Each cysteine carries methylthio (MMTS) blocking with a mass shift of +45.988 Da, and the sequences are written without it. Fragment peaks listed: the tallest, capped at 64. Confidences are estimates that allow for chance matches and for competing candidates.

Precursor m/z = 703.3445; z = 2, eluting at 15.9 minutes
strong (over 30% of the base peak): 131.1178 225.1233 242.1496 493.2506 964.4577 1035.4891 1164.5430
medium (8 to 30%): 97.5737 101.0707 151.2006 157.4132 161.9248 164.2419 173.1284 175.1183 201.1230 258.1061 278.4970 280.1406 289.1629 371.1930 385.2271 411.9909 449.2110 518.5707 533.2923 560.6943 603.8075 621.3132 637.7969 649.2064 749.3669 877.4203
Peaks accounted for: 175.1183 y1 | 289.1629 y2 | 493.2506 y4 | 621.3132 y5 | 749.3669 y6 | 877.4203 y7 | 964.4577 y8 | 1035.4891 y9 | 1164.5430 y10 | 242.1496 b2 | 371.1930 b3 | 637.7969 y11-H2O++ | 225.1233 b2-NH3 | 258.1061 int(QE) | 101.0707 imm(Q)
Top candidate: LQEASQQQGFNR
ID confidence: very strong
Modified residues: none | Molecular formula: C58H92N20O21 | Monoisotopic mass: 1404.6746 Da | Precursor error: -0.1 ppm | Matched intensity: 68% | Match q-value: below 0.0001 | Order not shown by the fragments: L1-Q2, G9-F10

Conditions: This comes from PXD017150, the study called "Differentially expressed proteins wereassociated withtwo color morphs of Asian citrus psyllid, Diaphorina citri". The specimen is from Diaphorina citri. Proteolysis: trypsin. The instrument was Q Exactive.